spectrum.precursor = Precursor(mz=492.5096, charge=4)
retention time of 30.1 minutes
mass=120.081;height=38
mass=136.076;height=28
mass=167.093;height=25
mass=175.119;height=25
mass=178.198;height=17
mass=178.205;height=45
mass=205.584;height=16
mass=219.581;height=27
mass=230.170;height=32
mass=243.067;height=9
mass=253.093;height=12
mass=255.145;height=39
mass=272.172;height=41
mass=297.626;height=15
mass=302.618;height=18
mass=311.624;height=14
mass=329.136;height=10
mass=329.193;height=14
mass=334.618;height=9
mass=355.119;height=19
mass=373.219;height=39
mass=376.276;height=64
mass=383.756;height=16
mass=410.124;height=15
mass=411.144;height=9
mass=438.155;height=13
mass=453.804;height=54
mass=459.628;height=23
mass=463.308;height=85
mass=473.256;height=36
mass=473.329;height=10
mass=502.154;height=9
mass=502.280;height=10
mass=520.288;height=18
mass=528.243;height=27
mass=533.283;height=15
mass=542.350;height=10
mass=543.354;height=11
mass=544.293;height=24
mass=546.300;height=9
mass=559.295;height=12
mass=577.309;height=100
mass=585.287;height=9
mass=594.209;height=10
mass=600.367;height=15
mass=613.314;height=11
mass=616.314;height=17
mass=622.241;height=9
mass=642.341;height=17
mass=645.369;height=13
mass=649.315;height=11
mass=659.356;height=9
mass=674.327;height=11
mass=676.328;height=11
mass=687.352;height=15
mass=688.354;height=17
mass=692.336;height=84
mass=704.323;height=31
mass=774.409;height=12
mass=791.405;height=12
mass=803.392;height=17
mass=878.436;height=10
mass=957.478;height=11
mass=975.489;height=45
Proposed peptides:
* [TMT6plex]-QDAC[Carbamidomethyl]VHDLQAHSK[TMT6plex] | very strong, 99%
Formula: C77[13C]8H137N23[15N]2O26S
Precursor error: -0.2 ppm
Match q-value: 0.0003
From protein: F-box-like/WD repeat-containing protein TBL1X (Tbl1x, Q9QXE7)
Residues: 393-405
Precursor neutral mass: 1966.009 Da
Stretches of unproven order: Q1-D2, H6-D7, L8-A10
Peak labels: 230.170 (cleaved tag) | 376.276 (y1) | 463.308 (y2) | 473.256 (b2) | 528.243 (b7^2) | 544.293 (b3) | 600.367 (y3) | 676.328 (a4) | 704.323 (b4) | 803.392 (b5)

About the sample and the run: Origin (species): Mus musculus. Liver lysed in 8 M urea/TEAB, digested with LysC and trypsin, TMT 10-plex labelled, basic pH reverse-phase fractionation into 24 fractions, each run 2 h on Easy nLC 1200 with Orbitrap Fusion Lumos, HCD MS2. Digestion was done with trypsin. The peptide ions were fragmented by HCD; the mass spectrometer was Orbitrap Fusion Lumos.